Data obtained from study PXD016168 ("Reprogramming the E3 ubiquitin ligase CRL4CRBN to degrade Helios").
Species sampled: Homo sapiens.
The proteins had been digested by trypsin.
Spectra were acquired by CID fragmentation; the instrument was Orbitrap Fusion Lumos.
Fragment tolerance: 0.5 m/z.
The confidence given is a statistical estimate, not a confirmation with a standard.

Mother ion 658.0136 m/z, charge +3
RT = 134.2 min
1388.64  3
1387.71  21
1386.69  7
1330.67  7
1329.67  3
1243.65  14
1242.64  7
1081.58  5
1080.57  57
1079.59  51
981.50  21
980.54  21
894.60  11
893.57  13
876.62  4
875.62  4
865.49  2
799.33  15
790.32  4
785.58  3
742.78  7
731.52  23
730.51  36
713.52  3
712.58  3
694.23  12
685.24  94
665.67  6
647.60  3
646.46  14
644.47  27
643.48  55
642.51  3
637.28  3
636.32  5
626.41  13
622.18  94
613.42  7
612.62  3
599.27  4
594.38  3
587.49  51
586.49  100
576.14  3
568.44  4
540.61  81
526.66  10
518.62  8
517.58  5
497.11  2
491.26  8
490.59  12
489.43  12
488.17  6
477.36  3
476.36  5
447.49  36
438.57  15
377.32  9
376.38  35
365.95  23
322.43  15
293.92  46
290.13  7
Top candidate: [+229.1629]-FVC[+57.0215]NDDVYSGPLK[+229.1629]
Estimated confidence: confident, 99%
Modified residues: a TMT 6/10/11-plex tag on the N-terminus, carbamidomethylation on C3 and a TMT 6/10/11-plex tag on K13
Error: +0.6 ppm
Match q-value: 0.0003
Protein match: Cation-independent mannose-6-phosphate receptor (IGF2R, P11717)
Location: 1040-1052
Precursor neutral mass: 1971.019 Da
Residues the ladder does not order: F1-V2, N4-D5
Fragment ions: y3++ (293.92); y4++ (322.43); y5++ (365.95); y1+ (376.38); y6-H2O++ (438.57); y6++ (447.49); b2+ (476.36); y2+ (489.43); y7++ (497.11); b7++ (540.61); y3-H2O+ (568.44); y3+ (586.49); y3+ isotope (587.49); b8++ (622.18); y4-NH3+ (626.41); b3+ (636.32); y4+ (643.48); y4+ isotope (644.47); b10++ (694.23); y5-H2O+ (712.58); y5-NH3+ (713.52); y5+ (730.51); b12++ (799.33); b5+ (865.49); y6-H2O+ (875.62); y6+ (893.57); b6+ (980.54); b7+ (1079.59); b8+ (1242.64); b9+ (1329.67); b10+ (1386.69)